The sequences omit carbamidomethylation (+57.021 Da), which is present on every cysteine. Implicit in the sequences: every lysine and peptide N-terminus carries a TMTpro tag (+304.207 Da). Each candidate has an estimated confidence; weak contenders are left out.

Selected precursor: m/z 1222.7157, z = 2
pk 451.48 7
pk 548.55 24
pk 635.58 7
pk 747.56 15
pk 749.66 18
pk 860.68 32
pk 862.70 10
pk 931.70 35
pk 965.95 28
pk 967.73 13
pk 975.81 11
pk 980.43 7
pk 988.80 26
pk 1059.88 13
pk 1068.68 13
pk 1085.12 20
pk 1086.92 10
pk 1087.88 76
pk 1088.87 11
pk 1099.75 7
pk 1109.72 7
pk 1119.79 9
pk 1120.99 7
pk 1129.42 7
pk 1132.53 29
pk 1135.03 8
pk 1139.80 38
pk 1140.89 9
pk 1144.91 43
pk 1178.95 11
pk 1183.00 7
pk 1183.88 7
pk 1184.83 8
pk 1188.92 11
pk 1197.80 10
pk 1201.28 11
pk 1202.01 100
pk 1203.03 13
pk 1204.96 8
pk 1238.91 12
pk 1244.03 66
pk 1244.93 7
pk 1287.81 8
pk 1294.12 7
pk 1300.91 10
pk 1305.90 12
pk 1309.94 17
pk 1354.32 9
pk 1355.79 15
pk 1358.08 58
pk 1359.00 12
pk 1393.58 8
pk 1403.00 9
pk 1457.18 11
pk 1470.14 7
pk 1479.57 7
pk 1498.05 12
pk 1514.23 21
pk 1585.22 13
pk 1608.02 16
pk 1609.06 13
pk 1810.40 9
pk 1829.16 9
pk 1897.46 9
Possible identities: {"AIEEIAGVGVPELINSPK": 0.99}
Calculated monoisotopic mass: 2443.4183 Da
Mass error: -0.6 ppm
Share of listed intensity explained: 62%
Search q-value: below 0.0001
Organism: Homo sapiens
Measured neutral mass: 2443.417 Da
Order taken from the database: A1-E4, P11-E12
Fragment annotation: 451.48 = y1, 548.55 = y2, 635.58 = y3, 749.66 = y4, 862.70 = y5, 975.81 = y6, 1202.01 = y8, 1300.91 = y9, 1358.08 = y10, 1457.18 = y11, 1514.23 = y12, 1585.22 = y13, 747.56 = b4, 860.68 = b5, 931.70 = b6, 988.80 = b7, 1087.88 = b8, 1144.91 = b9, 1244.03 = b10, 1470.14 = b12, 1810.40 = b15, 1897.46 = b16, 1086.92 = y7-18, 1183.88 = y8-18, 1184.83 = y8-17, 1059.88 = a8, 1088.87 = b8 13C, 1203.03 = y8 13C, 1244.93 = b10 13C, 1359.00 = y10 13C

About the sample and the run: Material from Homo sapiens was analysed. Recorded for this sample: strain: Ramos; material: cells. The sample was digested using trypsin. Which fragmentation method? CID. Expect fragment mass errors of up to 0.5 m/z.